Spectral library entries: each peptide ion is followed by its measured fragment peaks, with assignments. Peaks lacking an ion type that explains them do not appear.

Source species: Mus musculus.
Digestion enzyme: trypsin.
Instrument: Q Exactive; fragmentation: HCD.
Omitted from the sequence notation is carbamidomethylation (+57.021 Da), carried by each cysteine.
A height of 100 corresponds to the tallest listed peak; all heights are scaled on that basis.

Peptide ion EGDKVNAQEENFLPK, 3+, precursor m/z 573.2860
244.166,100 [y2] 876.448,42 [y7] 625.294,38 [b6-H2O] 511.251,33 [b5-H2O] 747.404,25 [y6]
696.332,21 [b7-H2O] 357.249,18 [y3] 226.155,17 [y2-H2O] 412.183,16 [b4-H2O] 618.362,14 [y5]
987.480,12 [y8-NH3] 147.113,12 [y1] 348.669,12 [b7-H2O^2] 391.162,9 [internal-ENF] 355.124,8 [internal-EEN-H2O]
504.319,7 [y4] 169.061,7 [b2-H2O] 373.137,7 [internal-EEN] 520.204,7 [internal-EENF] 824.393,6 [b8-H2O]
493.750,6 [y8-H2O^2] 729.389,6 [y6-H2O] 130.087,6 [y1-NH3] 858.439,6 [y7-H2O] 313.152,6 [b6-H2O^2]
1004.503,6 [y8] 200.103,5 [internal-AQ] 244.092,5 [internal-EN] 1196.519,5 [b11-H2O] 214.118,5 [internal-VN]
643.305,4 [b6] 953.438,4 [b9-H2O] 375.203,4 [internal-NFL] 284.088,4 [b3-H2O] 285.156,4 [internal-VNA]
262.118,3 [internal-NF] 234.123,3 [internal-NF-CO] 186.087,3 [internal-NA] 244.129,3 [internal-DK]
Certainty: 99%

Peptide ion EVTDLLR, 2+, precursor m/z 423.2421
617.363,100 [y5] 401.288,75 [y3] 201.124,66 [a2] 516.317,61 [y4] 175.120,44 [y1]
288.204,34 [y2] 217.082,21 [internal-TD] 211.108,13 [b2-H2O] 312.157,10 [b3-H2O] 229.119,9 [b2]
189.088,7 [internal-TD-CO] 271.178,6 [y2-NH3] 599.350,6 [y5-H2O] 330.168,5 [b3] 427.184,5 [b4-H2O]
199.072,5 [internal-TD-H2O] 498.300,4 [y4-H2O] 158.092,4 [y1-NH3] 716.428,3 [y6] 600.342,2 [y5-NH3]
Certainty: 99%